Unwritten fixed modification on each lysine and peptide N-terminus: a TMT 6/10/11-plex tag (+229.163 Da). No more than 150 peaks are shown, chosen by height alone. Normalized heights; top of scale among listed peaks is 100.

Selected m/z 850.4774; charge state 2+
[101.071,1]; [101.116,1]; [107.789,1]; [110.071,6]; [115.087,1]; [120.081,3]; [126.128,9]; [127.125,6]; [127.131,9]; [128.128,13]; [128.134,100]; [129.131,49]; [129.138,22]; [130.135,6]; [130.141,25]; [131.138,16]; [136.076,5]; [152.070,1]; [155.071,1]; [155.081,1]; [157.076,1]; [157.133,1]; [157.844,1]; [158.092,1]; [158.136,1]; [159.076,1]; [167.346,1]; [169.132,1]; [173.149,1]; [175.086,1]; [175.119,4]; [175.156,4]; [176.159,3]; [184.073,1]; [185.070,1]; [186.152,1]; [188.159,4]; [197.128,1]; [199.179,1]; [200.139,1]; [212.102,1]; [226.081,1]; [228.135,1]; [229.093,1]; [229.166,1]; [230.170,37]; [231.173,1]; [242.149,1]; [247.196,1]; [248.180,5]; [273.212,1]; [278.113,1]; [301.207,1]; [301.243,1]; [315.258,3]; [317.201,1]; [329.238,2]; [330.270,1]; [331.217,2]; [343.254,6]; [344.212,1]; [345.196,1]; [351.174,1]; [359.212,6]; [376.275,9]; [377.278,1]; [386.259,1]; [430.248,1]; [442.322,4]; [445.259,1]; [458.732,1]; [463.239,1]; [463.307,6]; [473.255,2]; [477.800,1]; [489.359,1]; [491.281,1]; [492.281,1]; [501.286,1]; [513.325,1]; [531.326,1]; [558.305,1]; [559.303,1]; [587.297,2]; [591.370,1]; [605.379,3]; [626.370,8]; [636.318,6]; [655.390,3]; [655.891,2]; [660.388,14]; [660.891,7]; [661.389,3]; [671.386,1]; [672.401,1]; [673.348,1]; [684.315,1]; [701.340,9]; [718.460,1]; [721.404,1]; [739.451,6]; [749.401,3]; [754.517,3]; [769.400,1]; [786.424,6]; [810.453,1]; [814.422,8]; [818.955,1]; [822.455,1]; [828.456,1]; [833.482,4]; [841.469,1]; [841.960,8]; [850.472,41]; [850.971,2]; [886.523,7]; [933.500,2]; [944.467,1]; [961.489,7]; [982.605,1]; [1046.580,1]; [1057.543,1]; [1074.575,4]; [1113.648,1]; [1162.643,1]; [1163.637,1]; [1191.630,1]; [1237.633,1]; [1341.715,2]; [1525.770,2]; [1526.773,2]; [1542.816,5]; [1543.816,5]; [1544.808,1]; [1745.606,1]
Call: ENNNIFIYSK
Chance of being right: 99%
Lower-ranked matches: none
PTMs: only the fixed ones; Elemental formula: C72[13C]8H124N16[15N]2O22; Calculated monoisotopic mass: 1698.9347 Da; Share of listed intensity explained: 75%; Protein match: RAVE complex protein Rav1 C-terminal domain-containing protein (PF3D7_0804500, A0A143ZZV5); Species: Plasmodium falciparum; Peptide ends: one end was not made by the enzyme; Order not fixed by the main ion series: none
Fragment annotation:
ion	m/z
tag reporter	128.13
tag reporter	129.13
precursor^2+	850.47
intact tag	230.17
tag reporter	130.14
tag reporter	129.14
tag reporter	131.14
tag reporter	128.13
y1	376.28
b4	701.34
tag reporter	126.13
tag reporter	127.13
precursor-17^2+	841.96
y3	626.37
b5	814.42
b6	961.49
y5	886.52
tag reporter	127.13
tag reporter	130.14
y2	463.31
a5	786.42
b1	359.21
y4	739.45
immonium Y	136.08
b7	1074.58
immonium F	120.08
b2	473.26
precursor^2+ isotope	850.97
b3	587.30
a1	331.22
a6	933.50
a4	673.35
precursor-18^2+	841.47
b6-17	944.47
intact tag isotope	231.17
b8	1237.63
b7-17	1057.54
y7	1113.65
a2	445.26
a7	1046.58
b4-17	684.32
y1 isotope	377.28

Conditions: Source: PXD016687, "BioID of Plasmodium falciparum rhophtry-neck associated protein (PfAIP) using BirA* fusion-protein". Sample species: Plasmodium falciparum. Experimental condition: material: schizont-infected erythrocytes; genotype: PfAIP-2xFKBP-GFP with mCherry-FRB-BirA* ligase; extract: streptavidin enrichment of biotinylated proteins; method: TMT labelling, nanoLC-MS/MS Q Exactive Plus, positive DDA; mixed samples: rapalog-treated and untreated. For digestion, trypsin was used.